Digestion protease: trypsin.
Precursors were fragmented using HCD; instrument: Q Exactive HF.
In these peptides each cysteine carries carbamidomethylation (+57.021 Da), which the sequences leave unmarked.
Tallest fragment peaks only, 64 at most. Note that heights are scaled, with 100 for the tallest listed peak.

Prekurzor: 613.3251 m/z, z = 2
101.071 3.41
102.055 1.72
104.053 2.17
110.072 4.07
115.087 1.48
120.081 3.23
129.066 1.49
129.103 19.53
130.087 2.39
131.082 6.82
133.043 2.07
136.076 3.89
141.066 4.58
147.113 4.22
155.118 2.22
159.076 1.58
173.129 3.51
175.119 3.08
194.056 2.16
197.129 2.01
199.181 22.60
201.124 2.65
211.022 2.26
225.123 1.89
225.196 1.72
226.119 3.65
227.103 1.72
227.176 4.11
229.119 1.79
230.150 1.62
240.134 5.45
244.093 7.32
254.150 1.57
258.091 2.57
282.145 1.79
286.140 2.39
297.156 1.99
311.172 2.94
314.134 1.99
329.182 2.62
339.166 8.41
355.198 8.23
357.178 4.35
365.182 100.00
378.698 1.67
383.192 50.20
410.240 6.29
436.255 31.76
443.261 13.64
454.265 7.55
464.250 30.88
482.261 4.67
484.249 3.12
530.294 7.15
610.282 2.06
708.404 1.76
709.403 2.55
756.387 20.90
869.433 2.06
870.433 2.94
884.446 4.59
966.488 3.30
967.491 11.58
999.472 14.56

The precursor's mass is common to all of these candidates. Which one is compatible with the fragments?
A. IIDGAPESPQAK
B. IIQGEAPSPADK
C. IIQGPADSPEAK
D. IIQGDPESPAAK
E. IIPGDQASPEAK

Candidate A: IIDGAPESPQAK. Matches (b and y ions) = 8 for A, 3 for B, 3 for C, 3 for D and 3 for E.

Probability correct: 0.99
Fragment ions: y1 = 147.113 | y4 = 443.261 | y5 = 530.294 | y7 = 756.387 | y7++ = 378.698 | y9 = 884.446 | y10 = 999.472 | b2 = 227.176 | y1-H2O = 129.103 | y1-NH3 = 130.087 | y2-NH3 = 201.124 | y3-NH3 = 329.182 | a2 = 199.181 | int(GAP) = 226.119 | int(DGA) = 244.093 | int(IDG) = 286.140 | int(PQA) = 297.156 | int(PES) = 314.134 | int(IDGA) = 357.178 | int(PESPQA) = 610.282 | Imm-Q = 101.071 | Imm-E = 102.055